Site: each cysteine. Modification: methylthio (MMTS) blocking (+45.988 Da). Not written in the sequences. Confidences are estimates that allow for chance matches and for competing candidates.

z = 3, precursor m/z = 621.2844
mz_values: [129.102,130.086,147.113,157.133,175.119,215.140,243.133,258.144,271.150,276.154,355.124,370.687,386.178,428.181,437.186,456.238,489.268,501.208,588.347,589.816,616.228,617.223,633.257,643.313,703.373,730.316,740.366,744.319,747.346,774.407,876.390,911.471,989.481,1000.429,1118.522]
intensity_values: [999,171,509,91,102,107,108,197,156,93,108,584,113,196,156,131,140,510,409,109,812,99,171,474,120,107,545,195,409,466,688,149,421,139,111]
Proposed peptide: NRDDDKELEEENVEK
Confidence: confident, 99%
Molecular formula: C74H120N22O34 | Precursor mass error: -1.3 ppm | Backbone bonds with an ion: 11 of 14 | From protein: Bud site selection protein 14 (BUD14, P27637) | Location: 119-133 | Taxon: Saccharomyces cerevisiae | Stretches of unproven order: N1-R2, N12-V13
Peak labels:
mz,ion
147.113,y1 +K
276.154,y2 +E
489.268,y4 +NV
747.346,y6 +EE
876.390,y7 +E
989.481,y8 +L
1118.522,y9 +E
271.150,b2 +NR
386.178,b3 +D
501.208,b4 +D
616.228,b5 +D
744.319,b6 +K
437.186,b7²⁺ +E
129.102,y1-H2O
130.086,y1-NH3
258.144,y2-H2O
730.316,y6-NH3
428.181,b7-H2O²⁺
215.140,int. EL-CO
243.133,int. EL

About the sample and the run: The sample was taken from Saccharomyces cerevisiae. Conditions of this sample: material: whole cell lysate, affinity pulldown eluate; medium: YPD; time: mid-exponential phase. The digest was prepared with trypsin. Acquired on Q Exactive.